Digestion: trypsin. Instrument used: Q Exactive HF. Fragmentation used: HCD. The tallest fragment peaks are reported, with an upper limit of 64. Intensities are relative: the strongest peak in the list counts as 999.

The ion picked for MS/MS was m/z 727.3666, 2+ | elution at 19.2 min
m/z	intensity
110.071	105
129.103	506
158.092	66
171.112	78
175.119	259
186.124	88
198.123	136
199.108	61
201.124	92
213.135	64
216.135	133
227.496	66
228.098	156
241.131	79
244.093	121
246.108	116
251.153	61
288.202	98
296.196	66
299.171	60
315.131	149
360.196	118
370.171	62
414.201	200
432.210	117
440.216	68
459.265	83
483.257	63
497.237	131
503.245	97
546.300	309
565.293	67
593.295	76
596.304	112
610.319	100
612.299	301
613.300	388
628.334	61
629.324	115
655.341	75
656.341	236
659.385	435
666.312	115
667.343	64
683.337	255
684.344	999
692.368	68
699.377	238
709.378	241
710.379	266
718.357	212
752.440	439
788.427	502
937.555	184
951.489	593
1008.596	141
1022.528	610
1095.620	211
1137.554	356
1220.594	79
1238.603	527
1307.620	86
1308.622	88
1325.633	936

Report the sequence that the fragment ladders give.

The uncharged mass of the precursor at m/z 727.3666 (2+) is 1452.719 Da.

With water plus a proton (19.018) as the starting point, the y ladder from the C-terminus reads:
y1 175.119: +156.101 = R
y3 360.196: +185.077 = possibly A + N, or G + Q
y4 459.265: +99.069 = V
y5 546.300: +87.035 = S
y6 659.385: +113.085 = L/I
y7 788.427: +129.042 = E
y8 951.489: +163.062 = Y
y9 1022.528: +71.039 = A
y10 1137.554: +115.026 = D
y11 1238.603: +101.049 = T
y12 1325.633: +87.030 = S
Step from the last y ion to MH+: 128.09 = K

b series, read from the N-terminus, beginning at a proton (1.007):
b2 216.135: +215.128 = possibly K + S
b4 432.210: +216.075 = possibly D + T, or E + S
b5 503.245: +71.035 = A
b6 666.312: +163.067 = Y

Sequence with mass gaps: KSTDAYELSV[185.077]R. Leu and Ile weigh the same, so both are written L.

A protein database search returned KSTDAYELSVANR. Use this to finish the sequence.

AN weighs 185.080, for the gap of 185.077.
The peptide's calculated mass is 1452.721 Da.

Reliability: near certain
Peak annotations: 158.09 y1-NH3, 171.11 internal VA, 175.12 y1, 198.12 b2-H2O, 199.11 b2-NH3, 201.12 internal LS, 216.14 b2, 299.17 b3-H2O, 360.20 y3, 414.20 b4-H2O, 432.21 b4, 459.27 y4, 503.25 b5, 546.30 y5, 659.39 y6, 666.31 b6, 718.36 precursor-H2O²⁺, 788.43 y7, 951.49 y8, 1022.53 y9, 1137.55 y10, 1220.59 y11-H2O, 1238.60 y11, 1307.62 y12-H2O, 1308.62 y12-H2O+i, 1325.63 y12